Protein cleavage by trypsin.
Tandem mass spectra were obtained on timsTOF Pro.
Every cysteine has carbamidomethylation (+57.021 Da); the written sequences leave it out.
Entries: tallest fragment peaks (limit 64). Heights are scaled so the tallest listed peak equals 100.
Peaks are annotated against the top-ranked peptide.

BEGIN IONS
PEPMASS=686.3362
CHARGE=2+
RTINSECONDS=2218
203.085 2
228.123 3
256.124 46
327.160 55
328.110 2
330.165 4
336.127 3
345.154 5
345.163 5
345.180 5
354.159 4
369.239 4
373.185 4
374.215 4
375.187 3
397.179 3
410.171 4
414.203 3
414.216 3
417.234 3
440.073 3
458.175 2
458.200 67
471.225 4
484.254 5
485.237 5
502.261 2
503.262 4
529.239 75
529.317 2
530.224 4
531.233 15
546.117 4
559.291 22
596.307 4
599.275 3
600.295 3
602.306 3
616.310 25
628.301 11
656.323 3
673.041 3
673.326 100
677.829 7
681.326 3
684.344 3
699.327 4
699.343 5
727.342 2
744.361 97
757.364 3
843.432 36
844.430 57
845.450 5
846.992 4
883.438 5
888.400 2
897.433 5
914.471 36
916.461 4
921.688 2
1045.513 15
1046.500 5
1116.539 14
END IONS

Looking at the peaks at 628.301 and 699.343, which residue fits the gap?
Between the peaks lies a gap of 71.042, matching alanine (A), for which the residue mass is 71.037.

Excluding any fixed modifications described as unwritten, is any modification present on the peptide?
Yes; acetylation on the N-terminus.

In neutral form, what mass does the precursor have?
Mass (neutral) 1370.658 Da, computed as (m/z − 1.00728) × 2.

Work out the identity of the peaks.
{"374.22": "y_4", "502.26": "y_6 +GA", "559.29": "y_7 +G", "616.31": "y_8 +G", "673.33": "y_9 +G", "744.36": "y_10 +A", "843.43": "y_11 +V", "914.47": "y_12 +A", "1045.51": "y_13 +M", "1116.54": "y_14 +A", "256.12": "b_3 +[Acetyl]-AAA", "327.16": "b_4 +A", "458.20": "b_5 +M", "529.24": "b_6 +A", "628.30": "b_7 +V", "699.34": "b_8 +A", "485.24": "y_6-NH3", "599.28": "y_8-NH3", "727.34": "y_10-NH3", "897.43": "y_12-NH3", "681.33": "b_8-H2O", "677.83": "precursor-NH3²⁺", "345.15": "int(AAAM)", "373.19": "int(AMAV)"}

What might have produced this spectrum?
[Acetyl]-AAAAMAVAGGGGAGAAR (0.99)

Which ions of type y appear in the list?
y4, y6, y7, y8, y9, y10, y11, y12, y13 and y14.

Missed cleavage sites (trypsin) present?
No missed sites.

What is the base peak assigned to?
You are looking at y_9 at m/z 673.326, which corresponds to the last 9 residues (GGGGAGAAR), charge 1+.

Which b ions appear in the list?
b3, b4, b5, b6, b7 and b8.